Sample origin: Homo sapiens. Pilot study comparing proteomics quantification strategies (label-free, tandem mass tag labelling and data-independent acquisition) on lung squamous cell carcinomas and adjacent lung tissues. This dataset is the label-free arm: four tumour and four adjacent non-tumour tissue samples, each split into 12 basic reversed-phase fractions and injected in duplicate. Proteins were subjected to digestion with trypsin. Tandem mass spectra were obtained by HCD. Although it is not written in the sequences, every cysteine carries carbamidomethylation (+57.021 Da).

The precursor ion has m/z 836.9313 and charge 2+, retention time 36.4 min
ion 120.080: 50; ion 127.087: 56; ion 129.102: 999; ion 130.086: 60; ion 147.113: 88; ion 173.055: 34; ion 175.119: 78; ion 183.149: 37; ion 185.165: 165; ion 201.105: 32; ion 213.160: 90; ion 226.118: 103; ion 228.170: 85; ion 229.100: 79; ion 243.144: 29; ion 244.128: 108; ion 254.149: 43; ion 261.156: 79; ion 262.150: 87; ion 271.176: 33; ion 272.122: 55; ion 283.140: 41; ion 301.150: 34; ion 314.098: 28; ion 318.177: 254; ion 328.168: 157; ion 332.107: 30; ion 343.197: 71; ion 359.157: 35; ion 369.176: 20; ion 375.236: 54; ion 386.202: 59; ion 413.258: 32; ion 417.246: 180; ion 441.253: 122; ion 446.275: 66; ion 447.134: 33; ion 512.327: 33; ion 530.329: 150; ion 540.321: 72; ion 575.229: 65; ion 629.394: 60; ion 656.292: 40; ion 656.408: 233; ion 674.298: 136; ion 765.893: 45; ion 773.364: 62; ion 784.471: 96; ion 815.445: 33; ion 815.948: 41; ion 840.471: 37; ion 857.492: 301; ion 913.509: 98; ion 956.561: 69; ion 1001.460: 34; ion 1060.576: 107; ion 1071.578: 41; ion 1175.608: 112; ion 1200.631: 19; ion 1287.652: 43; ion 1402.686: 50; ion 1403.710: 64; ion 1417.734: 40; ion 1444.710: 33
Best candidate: [Carbamyl]-VKDSEDVPMVLVGNK (99%)
Modifications: carbamylation on the N-terminus
Calculated monoisotopic mass: 1671.8502 Da
Precursor mass error: -1.3 ppm
Matched intensity: 57%
Cleavages seen: 13 of 14
Protein match: GTPase KRas (KRAS, P01116)
Position in protein: 103-117
Measured neutral mass: 1671.848 Da
Assigned peaks:
* 129.102 = y1-H2O
* 857.492 = y8
* 318.177 = y3
* 417.246 = y4
* 328.168 = int(VPM)
* 530.329 = y5
* 441.253 = int(PMVL)
* 244.128 = y2-NH3
* 147.113 = y1
* 261.156 = y2
* 540.321 = int(PMVLV)
* 956.561 = y9
* 629.394 = y6
* 130.086 = y1-NH3
* 386.202 = b3
* 1402.686 = y13
* 765.893 = y14++
* 254.149 = b2-NH3
* 1287.652 = y12
* 1071.578 = y10
* 840.471 = y8-NH3
* 301.150 = y3-NH3
* 447.134 = int(DSED)
* 271.176 = b2
* 332.107 = int(DSE)
* 243.144 = y2-H2O
* 314.098 = int(DSE-H2O)
* 369.176 = b3-NH3
* 1200.631 = y11